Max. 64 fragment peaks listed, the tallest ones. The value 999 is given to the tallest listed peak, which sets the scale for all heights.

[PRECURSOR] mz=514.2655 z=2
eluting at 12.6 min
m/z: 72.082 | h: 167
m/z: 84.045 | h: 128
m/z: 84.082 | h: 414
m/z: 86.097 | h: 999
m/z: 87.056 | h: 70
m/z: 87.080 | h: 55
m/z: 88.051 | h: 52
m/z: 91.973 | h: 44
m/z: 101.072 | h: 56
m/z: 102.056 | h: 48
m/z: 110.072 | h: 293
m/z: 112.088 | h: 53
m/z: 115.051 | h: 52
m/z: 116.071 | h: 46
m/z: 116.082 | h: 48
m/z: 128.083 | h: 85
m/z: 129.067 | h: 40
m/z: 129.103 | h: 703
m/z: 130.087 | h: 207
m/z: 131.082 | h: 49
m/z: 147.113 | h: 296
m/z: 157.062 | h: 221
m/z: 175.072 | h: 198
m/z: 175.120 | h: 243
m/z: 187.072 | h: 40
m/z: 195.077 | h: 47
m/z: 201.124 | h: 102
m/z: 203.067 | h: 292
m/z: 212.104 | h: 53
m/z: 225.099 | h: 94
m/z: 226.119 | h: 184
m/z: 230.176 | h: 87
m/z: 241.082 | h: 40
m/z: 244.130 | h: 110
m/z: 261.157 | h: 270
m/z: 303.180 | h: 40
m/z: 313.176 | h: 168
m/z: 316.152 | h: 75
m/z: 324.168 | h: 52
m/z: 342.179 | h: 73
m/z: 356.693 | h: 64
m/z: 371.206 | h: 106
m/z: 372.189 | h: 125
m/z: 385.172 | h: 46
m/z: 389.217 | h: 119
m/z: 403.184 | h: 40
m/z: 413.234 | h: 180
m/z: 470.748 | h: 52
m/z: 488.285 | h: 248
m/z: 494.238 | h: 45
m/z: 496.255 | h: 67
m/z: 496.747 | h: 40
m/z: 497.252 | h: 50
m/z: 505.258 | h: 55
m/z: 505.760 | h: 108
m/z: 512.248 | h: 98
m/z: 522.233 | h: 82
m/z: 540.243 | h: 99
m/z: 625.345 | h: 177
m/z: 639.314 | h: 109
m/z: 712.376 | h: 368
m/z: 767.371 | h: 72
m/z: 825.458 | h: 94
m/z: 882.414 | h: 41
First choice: SDLSHVQNK
Probability: 0.99
Mods: none; Elemental formula: C42H70N14O16; Mass error: +6.8 ppm; Share of listed intensity explained: 79%; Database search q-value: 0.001; Precursor neutral mass: 1026.516 Da; Stretches of unproven order: none
Ion assignments:
147.113 → y(1)
261.157 → y(2)
389.217 → y(3)
488.285 → y(4)
625.345 → y(5)
313.176 → y(5)²⁺
712.376 → y(6)
356.693 → y(6)²⁺
825.458 → y(7)
413.234 → y(7)²⁺
470.748 → y(8)²⁺
203.067 → b(2)
316.152 → b(3)
403.184 → b(4)
540.243 → b(5)
639.314 → b(6)
767.371 → b(7)
129.103 → y(1)-H2O
130.087 → y(1)-NH3
244.130 → y(2)-NH3
371.206 → y(3)-H2O
372.189 → y(3)-NH3
385.172 → b(4)-H2O
522.233 → b(5)-H2O
175.072 → a(2)
512.248 → a(5)
505.258 → p-H2O²⁺
201.124 → internal LS
225.099 → internal SH
324.168 → internal SHV
342.179 → internal VQN
72.082 → imm(V)
84.045 → imm(Q-NH3)
84.082 → imm(K-NH3)
86.097 → imm(L/I)
87.056 → imm(N)
101.072 → imm(Q)
110.072 → imm(H)

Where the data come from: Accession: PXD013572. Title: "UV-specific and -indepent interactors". Taxonomy: Homo sapiens. Sample conditions: strain: U2OS Flp-In/T-REx; material: cells, chromatin-enriched fraction; treatment: UV-C irradiation; dose: 20 J/m2; time: 1 h after UV; medium: DMEM with 10% fetal bovine serum. Proteolysis: trypsin. Mass spectrometer Q Exactive, fragmentation HCD.